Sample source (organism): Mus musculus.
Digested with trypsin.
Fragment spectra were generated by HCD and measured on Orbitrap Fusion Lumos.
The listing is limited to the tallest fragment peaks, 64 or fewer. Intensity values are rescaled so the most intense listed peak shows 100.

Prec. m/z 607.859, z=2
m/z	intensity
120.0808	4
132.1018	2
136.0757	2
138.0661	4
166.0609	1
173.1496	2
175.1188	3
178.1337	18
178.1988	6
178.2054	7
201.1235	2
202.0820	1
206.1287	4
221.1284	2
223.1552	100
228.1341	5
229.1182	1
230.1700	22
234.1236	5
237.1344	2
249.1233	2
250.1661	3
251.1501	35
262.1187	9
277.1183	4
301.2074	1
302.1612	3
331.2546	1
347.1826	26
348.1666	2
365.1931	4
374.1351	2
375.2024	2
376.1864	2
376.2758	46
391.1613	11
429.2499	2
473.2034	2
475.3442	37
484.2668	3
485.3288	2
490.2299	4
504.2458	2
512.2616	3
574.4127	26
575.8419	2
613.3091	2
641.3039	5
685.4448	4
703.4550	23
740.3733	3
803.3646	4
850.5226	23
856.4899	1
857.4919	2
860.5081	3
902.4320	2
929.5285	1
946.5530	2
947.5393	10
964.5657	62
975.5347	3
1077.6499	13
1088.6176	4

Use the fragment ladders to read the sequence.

Given a precursor m/z of 607.859 and a charge of 2+, the neutral mass equals 1213.703 Da.

The y ions, taken from the C-terminus, build up from water plus a proton (19.018):
y1 376.2758: +357.2580 = K(+229.16)
y2 475.3442: +99.0684 = V
y3 574.4127: +99.0685 = V
y4 703.4550: +129.0423 = E
y5 850.5226: +147.0676 = F
y6 964.5657: +114.0431 = N
y7 1077.6499: +113.0842 = L/I
How far from the last y ion to MH+? 137.06 = H

We read the b series from the N-terminus, starting from a proton (1.007):
b2 251.1501: +250.1428 = a gap that could be H + L/I
b3 365.1931: +114.0430 = N
b4 512.2616: +147.0685 = F
b5 641.3039: +129.0423 = E
b6 740.3733: +99.0694 = V
From the last b ion to the whole peptide (MH+, less water): 456.33 = a gap that could be K(+229.16) + V

The matched sequence, HINFEVVK[TMT6plex], has a theoretical mass of 1213.702 Da. The masses do not tell L from I, so that choice is not read from the ladders.

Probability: 99%
Peak assignments:
376.2758: y(1)
475.3442: y(2)
574.4127: y(3)
703.4550: y(4)
850.5226: y(5)
964.5657: y(6)
1077.6499: y(7)
251.1501: b(2)
365.1931: b(3)
512.2616: b(4)
641.3039: b(5)
740.3733: b(6)
685.4448: y(4)-H2O
946.5530: y(6)-H2O
947.5393: y(6)-NH3
347.1826: b(3)-H2O
348.1666: b(3)-NH3
223.1552: a(2)
484.2668: a(4)
613.3091: a(5)
201.1235: internal EV-CO
228.1341: internal IN
229.1182: internal EV
234.1236: internal NF-CO
249.1233: internal FE-CO
262.1187: internal NF
277.1183: internal FE
375.2024: internal INF
376.1864: internal FEV
391.1613: internal NFE
490.2299: internal NFEV
504.2458: internal INFE
120.0808: imm. F
230.1700: intact tag